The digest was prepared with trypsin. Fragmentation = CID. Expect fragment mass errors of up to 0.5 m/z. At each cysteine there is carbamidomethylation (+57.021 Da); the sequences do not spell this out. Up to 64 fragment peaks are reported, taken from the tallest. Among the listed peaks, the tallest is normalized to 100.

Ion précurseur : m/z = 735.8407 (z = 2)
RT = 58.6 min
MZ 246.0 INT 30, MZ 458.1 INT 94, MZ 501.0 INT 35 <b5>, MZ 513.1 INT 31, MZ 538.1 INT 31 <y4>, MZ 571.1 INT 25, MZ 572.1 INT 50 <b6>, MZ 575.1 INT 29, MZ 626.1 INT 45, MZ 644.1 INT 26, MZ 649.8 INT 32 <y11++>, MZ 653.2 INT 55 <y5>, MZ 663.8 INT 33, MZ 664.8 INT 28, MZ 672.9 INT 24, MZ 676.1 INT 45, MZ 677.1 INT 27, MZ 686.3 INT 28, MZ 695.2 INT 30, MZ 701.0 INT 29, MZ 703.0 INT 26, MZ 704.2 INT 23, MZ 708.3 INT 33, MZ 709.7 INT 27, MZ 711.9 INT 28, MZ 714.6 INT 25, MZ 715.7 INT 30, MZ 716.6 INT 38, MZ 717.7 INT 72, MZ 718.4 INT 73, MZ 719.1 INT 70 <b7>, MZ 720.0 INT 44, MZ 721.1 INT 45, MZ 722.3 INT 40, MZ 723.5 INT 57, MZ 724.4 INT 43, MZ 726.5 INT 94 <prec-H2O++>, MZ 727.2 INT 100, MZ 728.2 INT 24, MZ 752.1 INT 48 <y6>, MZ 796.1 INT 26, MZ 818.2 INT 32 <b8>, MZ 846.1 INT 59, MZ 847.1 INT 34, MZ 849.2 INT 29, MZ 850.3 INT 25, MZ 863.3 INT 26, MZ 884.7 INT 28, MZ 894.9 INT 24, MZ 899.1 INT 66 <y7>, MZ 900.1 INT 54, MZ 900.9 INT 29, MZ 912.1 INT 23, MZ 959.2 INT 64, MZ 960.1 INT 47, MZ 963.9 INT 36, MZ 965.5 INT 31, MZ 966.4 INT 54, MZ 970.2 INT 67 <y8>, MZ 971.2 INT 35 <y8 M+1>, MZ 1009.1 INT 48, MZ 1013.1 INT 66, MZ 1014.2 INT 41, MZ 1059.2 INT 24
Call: DGSQLAFVDN[+0.9840]EFK (75%); else SGFGLCYDIPDAR (5%)
Different peptides fit this precursor.